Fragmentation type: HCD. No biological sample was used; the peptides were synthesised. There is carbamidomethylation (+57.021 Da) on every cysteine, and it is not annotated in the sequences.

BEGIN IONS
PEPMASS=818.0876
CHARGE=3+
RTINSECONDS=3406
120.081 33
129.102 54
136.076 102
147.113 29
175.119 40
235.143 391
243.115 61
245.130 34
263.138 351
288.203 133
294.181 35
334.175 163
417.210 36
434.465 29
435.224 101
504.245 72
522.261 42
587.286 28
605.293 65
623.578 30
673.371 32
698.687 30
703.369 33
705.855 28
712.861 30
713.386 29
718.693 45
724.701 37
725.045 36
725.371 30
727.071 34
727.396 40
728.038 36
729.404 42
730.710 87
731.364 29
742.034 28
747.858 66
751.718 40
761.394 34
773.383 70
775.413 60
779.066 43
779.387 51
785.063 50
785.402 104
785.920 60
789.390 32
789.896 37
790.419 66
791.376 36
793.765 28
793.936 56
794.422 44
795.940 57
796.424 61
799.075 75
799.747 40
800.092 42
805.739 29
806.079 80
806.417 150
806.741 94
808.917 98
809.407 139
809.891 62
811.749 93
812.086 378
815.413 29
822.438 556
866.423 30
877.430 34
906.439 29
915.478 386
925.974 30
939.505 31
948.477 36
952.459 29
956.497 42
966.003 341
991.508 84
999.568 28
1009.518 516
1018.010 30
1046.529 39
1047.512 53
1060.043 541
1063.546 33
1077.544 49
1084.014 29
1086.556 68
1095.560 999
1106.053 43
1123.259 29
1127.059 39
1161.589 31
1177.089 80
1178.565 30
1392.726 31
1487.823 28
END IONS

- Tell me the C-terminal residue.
  It is arginine (R).

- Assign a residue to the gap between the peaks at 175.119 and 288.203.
  The gap amounts to 113.084; the matching residue is leucine or isoleucine (L/I) at residue mass 113.084.

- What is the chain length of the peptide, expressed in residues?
  Peptide length = 22 residues.

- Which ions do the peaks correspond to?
  * 136.076 = immonium Y
* 175.119 = y1
* 235.143 = a2
* 245.130 = b2-H2O
* 263.138 = b2
* 288.203 = y2
* 334.175 = b3
* 417.210 = b4-H2O
* 435.224 = b4
* 504.245 = b5-H2O
* 522.261 = b5
* 605.293 = b6-H2O
* 729.404 = y13 2+
* 730.710 = y20 3+
* 785.063 = y21 3+
* 785.402 = y21 3+ isotope
* 791.376 = b7-H2O
* 793.936 = y14 2+
* 812.086 = precursor-H2O 3+
* 822.438 = y15 2+
* 915.478 = y16 2+
* 966.003 = y17 2+
* 1009.518 = y18 2+
* 1060.043 = y19 2+
* 1086.556 = y20-H2O 2+
* 1095.560 = y20 2+
* 1177.089 = y21 2+

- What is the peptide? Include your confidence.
  VYATSTWGELTQTLGEVGRDLR, 0.99